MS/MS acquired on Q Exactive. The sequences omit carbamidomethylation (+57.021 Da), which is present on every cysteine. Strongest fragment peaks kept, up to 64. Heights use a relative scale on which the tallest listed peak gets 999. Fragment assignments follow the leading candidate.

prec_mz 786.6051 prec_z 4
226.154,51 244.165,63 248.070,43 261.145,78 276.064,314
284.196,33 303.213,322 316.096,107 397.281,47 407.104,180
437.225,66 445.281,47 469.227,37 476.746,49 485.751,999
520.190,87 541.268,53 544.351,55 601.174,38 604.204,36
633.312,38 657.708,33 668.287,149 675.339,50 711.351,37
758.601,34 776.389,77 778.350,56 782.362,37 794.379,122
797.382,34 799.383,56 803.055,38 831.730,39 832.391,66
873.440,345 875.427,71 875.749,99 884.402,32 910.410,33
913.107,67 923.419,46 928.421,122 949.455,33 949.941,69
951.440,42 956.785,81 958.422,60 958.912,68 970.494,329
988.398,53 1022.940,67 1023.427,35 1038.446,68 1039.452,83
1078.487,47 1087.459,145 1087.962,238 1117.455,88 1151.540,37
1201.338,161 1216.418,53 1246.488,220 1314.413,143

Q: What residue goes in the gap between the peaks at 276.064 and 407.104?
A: The gap comes to 131.040. The residue that fits is methionine (M), residue mass 131.040.

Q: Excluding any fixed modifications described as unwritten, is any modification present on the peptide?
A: No modifications to list.

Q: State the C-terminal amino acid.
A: R = arginine.

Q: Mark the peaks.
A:
| m/z | ion |
|---|---|
| 303.213 | y2 |
| 675.339 | y5 |
| 776.389 | y6 |
| 873.440 | y7 |
| 437.225 | y7^2 |
| 970.494 | y8 |
| 485.751 | y8^2 |
| 949.455 | y16^2 |
| 633.312 | y16^3 |
| 1078.487 | y18^2 |
| 831.730 | y21^3 |
| 913.107 | y23^3 |
| 956.785 | y24^3 |
| 276.064 | b2 |
| 407.104 | b3 |
| 520.190 | b4 |
| 988.398 | b8 |
| 1117.455 | b9 |
| 1246.488 | b10 |
| 958.422 | b16^2 |
| 1022.940 | b17^2 |
| 1087.459 | b18^2 |
| 476.746 | y8-18^2 |
| 541.268 | y9-18^2 |
| 778.350 | y13-18^2 |
| 248.070 | a2 |
| 226.154 | int PK |
| 469.227 | int LMSH |
| 668.287 | int PPTEQD |
| 949.941 | y16^2+i |
| 958.912 | b16^2+i |
| 1023.427 | b17^2+i |
| 1087.962 | b18^2+i |

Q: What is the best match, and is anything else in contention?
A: {"DCMLMSHLEEPKVTEDEEPPTEQDKR": "99%"}

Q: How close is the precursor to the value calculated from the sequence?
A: +0.6 ppm, based on a calculated m/z of 786.6046.

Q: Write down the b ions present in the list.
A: b2, b3, b4, b8, b9, b10, b16, b17 and b18.

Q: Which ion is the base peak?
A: m/z: 485.751 | Ion: y8^2 | Description: the last 8 residues (PPTEQDKR), charge 2+

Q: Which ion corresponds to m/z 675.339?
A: m/z 675.339 is identified as y5, representing the last 5 residues (EQDKR), charge 1+.